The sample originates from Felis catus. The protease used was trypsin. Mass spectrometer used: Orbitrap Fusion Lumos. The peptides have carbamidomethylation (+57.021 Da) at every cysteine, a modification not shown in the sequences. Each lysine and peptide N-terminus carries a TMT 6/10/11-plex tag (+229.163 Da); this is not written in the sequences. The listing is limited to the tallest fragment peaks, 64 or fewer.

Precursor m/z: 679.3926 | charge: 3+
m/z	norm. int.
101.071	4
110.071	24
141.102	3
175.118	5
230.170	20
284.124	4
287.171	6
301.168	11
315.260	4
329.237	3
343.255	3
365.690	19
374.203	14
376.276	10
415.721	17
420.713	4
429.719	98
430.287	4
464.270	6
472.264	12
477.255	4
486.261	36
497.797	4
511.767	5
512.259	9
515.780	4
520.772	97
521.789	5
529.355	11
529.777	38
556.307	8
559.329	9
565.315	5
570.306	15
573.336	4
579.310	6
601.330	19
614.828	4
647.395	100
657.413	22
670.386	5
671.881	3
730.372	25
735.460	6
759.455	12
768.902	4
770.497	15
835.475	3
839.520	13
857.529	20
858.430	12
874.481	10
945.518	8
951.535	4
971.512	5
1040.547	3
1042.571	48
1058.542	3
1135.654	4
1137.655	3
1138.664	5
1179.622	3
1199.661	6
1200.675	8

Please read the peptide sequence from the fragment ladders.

Neutral precursor mass: 2035.156 Da, from m/z 679.3926 at charge 3+.

Start at 19.018 (water plus a proton) and follow the y series from the C-terminus:
y1 175.118: +156.100 = R
y? 759.455: +584.337 = a gap of unknown composition
y? 874.481: +115.026 = D
y? 945.518: +71.037 = A
y? 1042.571: +97.053 = P
y? 1179.622: +137.051 = H
What remains between the final y ion and the whole peptide (MH+)? 856.54 = a gap of unknown composition

b ladder (N-terminus first), start = proton (1.007):
b1 329.237: +328.230 = V with the terminal +229.16
b2 430.287: +101.050 = T
b3 529.355: +99.068 = V
b4 657.413: +128.058 = Q
b5 770.497: +113.084 = L/I
b6 857.529: +87.032 = S

Combined: VTVQLSHPAD{584.337}R. These steps give only the mass of each gap. L stands for leucine or isoleucine, which have the same mass.

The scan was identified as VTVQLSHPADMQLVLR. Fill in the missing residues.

MQLVL weighs 584.336, for the gap of 584.337.
The whole peptide comes to 2035.145 Da, against 2035.156 measured.

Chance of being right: 90%
Annotated peaks: immonium Q (101.07); immonium H (110.07); y1 (175.12); whole tag (230.17); int(PAD) (284.12); b1 (329.24); b2 (430.29); b7(2+) (497.80); y9(2+) (521.79); b3 (529.36); b4 (657.41); y6 (759.46); b12(2+) (768.90); b5 (770.50); b6-H2O (839.52); b6 (857.53); y7 (874.48); y8 (945.52); y9 (1042.57); y10 (1179.62)